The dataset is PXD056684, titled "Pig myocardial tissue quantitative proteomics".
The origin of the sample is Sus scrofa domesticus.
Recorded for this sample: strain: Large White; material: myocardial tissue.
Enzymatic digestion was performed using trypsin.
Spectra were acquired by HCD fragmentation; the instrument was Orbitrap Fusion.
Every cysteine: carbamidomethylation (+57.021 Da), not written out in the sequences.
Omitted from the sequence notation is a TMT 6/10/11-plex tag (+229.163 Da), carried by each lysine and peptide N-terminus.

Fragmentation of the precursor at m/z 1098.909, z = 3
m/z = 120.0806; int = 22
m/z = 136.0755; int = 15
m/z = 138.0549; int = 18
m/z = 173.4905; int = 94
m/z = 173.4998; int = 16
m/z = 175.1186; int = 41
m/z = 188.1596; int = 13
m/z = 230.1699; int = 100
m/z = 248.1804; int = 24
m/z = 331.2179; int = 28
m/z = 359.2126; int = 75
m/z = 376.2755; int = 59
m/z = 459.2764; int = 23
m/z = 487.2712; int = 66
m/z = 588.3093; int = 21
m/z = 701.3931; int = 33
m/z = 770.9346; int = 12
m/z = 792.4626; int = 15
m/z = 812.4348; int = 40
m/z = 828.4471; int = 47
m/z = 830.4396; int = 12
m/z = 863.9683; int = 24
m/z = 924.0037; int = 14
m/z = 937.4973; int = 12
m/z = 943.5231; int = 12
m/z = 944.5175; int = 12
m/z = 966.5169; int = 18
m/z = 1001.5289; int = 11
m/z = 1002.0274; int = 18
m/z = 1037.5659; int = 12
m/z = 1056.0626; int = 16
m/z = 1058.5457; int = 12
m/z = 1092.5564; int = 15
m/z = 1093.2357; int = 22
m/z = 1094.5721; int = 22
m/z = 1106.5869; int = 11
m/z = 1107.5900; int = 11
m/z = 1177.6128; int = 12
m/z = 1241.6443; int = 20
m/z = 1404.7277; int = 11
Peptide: EIPLDKEMQDAFQNAYLELGGLGER 0.90
PTMs: only the fixed ones; Calculated monoisotopic mass: 3293.7008 Da; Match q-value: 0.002; Neutral mass: 3293.705 Da
Peak labels: 120.08 (immonium F); 136.08 (immonium Y); 175.12 (y1); 230.17 (tag ion); 331.22 (a1); 359.21 (b1); 588.31 (y6); 701.39 (y7); 812.43 (y8-18); 830.44 (y8); 943.52 (y9); 1093.24 (precursor-17^3+); 1106.59 (y10); 1107.59 (y10 isotope); 1177.61 (y11)